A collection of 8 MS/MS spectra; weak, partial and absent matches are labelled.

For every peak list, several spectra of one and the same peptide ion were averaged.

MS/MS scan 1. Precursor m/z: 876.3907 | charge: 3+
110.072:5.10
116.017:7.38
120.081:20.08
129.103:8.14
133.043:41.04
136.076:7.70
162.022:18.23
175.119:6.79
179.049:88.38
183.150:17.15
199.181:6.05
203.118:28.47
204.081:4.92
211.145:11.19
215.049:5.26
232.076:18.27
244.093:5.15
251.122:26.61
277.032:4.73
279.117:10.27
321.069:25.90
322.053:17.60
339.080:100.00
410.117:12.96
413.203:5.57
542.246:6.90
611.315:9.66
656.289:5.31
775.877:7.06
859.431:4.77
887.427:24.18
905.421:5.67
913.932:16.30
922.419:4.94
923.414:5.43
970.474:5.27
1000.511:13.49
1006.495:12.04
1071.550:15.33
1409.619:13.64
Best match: FMPLDSENGQVPERLDFELAC(+57.02)C(+57.02)
Confidence: tentative
Fragment matches:
120.081,immonium F
133.043,immonium C(cam)
179.049,y1
183.150,internal-PL-CO
204.081,internal-AC(+57.02)-CO
211.145,internal-PL
232.076,internal-AC(+57.02)
244.093,internal-EN
251.122,a2
279.117,b2
321.069,y2-H2O
339.080,y2
410.117,y3
413.203,internal-PLDS
542.246,internal-PLDSE
611.315,internal-PERLD
656.289,internal-PLDSEN
1409.619,y11

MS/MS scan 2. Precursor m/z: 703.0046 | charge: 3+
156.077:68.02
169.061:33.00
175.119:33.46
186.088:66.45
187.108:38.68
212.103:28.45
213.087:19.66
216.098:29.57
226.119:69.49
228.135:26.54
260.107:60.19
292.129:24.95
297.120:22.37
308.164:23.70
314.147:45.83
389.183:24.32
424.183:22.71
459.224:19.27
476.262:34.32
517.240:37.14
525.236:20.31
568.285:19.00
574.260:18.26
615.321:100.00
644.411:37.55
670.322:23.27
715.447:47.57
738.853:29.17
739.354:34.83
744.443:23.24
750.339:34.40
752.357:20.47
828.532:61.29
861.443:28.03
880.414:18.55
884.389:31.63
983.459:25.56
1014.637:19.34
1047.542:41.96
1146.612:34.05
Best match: FGPTN(+0.98)IWDTAAGHAVAAAAGAH
Confidence: tentative
Fragment matches:
156.077,y1
568.285,y7
738.853,y16^2
739.354,y16^2 13C

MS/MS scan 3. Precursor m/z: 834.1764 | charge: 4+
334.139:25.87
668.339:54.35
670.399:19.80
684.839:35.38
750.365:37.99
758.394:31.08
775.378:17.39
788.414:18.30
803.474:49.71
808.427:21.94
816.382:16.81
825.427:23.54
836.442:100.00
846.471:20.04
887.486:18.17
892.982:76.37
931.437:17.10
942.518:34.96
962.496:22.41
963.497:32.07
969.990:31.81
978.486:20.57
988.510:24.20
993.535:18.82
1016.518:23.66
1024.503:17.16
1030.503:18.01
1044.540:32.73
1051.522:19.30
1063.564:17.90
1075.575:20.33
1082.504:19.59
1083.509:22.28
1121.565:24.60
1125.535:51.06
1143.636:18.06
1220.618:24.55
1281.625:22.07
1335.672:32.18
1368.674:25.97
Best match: FGELDYAHM(+15.99)KELVLGVVSHNFRPEFINR
Confidence: tentative
Fragment matches:
334.139,b3
758.394,y12^2
775.378,b13^2
836.442,y14^2
892.982,y15^2
942.518,y16^2
1063.564,y18^2

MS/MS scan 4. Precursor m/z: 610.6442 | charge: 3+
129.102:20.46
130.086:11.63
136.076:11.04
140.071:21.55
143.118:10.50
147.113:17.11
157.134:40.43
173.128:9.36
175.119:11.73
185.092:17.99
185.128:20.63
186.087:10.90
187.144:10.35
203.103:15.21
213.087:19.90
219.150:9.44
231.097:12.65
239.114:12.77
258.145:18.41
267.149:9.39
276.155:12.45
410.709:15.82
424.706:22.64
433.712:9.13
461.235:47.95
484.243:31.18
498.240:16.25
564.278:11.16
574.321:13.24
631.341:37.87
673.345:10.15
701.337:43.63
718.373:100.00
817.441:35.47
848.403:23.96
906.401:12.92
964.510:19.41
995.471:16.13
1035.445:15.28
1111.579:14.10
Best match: ETITHHFFVSGIGQEK
Confidence: firm
Modified residues: none
Formula: C83H124N22O25
Fragment matches:
129.102,y1-H2O
130.086,y1-NH3
147.113,y1
186.087,internal-GQ
203.103,a2
213.087,b2-H2O
231.097,b2
239.114,internal-TH
258.145,y2-H2O
276.155,y2
424.706,b7-H2O^2
433.712,b7^2
461.235,y4
498.240,b8-H2O^2
564.278,b5-H2O
574.321,y5
631.341,y6
701.337,b6-H2O
718.373,y7
817.441,y8
848.403,b7-H2O
964.510,y9
995.471,b8-H2O
1111.579,y10

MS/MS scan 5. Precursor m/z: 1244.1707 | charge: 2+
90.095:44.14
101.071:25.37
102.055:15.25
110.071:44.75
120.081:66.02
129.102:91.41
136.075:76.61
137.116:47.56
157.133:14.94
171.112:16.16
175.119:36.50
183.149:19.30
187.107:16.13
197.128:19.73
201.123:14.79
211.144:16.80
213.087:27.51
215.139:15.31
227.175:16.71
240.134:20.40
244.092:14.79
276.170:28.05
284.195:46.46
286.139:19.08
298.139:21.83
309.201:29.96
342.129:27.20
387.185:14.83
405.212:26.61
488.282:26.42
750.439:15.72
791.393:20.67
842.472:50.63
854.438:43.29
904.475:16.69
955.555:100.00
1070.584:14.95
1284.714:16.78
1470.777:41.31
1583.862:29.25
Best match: FKESVEAILGETLDLPKELAER
Confidence: firm
Modified residues: none
Formula: C111H183N27O37
Fragment matches:
102.055,immonium E
120.081,immonium F
175.119,y1
276.170,b2
284.195,internal-ILG
387.185,internal-SVEA
405.212,b3
488.282,y4
791.393,b7
842.472,y7
904.475,b8
955.555,y8
1070.584,y9
1284.714,y11
1470.777,y13
1583.862,y14

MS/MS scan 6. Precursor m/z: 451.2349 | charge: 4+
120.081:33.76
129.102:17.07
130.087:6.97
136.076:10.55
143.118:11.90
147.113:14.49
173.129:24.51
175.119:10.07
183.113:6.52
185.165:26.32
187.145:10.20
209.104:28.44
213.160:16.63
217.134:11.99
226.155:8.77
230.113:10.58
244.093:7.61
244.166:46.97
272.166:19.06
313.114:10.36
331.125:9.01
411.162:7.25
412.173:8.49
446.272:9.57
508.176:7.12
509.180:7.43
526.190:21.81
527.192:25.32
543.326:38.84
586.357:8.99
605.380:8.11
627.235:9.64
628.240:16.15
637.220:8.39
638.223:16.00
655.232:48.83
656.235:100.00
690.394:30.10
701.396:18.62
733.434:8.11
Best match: GGDTVTLNETDLTQIPK
Confidence: good
Modified residues: none
Formula: C76H128N20O30
Fragment matches:
129.102,y1-H2O
130.087,y1-NH3
147.113,y1
226.155,y2-H2O
244.166,y2
313.114,b4-H2O
331.125,b4
412.173,b5-H2O
586.357,y5

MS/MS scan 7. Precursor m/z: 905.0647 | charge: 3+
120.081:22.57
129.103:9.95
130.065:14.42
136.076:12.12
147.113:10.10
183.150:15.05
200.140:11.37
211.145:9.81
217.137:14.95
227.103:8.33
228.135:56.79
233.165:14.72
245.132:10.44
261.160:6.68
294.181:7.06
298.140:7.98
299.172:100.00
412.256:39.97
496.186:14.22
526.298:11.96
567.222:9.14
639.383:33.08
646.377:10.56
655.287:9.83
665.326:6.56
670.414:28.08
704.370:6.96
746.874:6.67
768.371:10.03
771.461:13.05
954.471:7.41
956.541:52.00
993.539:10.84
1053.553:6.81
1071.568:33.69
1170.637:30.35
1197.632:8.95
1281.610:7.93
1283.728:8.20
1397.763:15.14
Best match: FIEAMDDDFNTPEAYSVLFDM(+15.99)AR
Confidence: tentative
Could also be: FIEAMNDDFN(+0.98)TPEAYSVLFDM(+15.99)AR [speculative]
Fragment matches under the best match:
120.081,immonium F
136.076,immonium Y
233.165,a2
261.160,b2
655.287,y5
704.370,y6-CH4SO
768.371,y6
954.471,y8

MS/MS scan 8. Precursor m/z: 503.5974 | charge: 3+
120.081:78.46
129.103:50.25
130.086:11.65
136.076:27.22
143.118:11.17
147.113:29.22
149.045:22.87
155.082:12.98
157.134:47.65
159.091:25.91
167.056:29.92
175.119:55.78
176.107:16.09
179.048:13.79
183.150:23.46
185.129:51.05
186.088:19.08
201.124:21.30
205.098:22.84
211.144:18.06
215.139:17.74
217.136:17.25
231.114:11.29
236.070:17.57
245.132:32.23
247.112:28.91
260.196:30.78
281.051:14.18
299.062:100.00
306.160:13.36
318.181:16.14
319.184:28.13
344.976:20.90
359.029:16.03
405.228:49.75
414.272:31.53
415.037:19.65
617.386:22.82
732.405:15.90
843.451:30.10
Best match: FTLGGEATDIVVMR
Confidence: good
Modified residues: none
Formula: C66H109N17O21S
Fragment matches:
120.081,immonium F
175.119,y1
231.114,b2-H2O
306.160,y2
405.228,y3
617.386,y5
732.405,y6

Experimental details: In terms of species, the sample is from Escherichia coli. The method of fragmentation was HCD.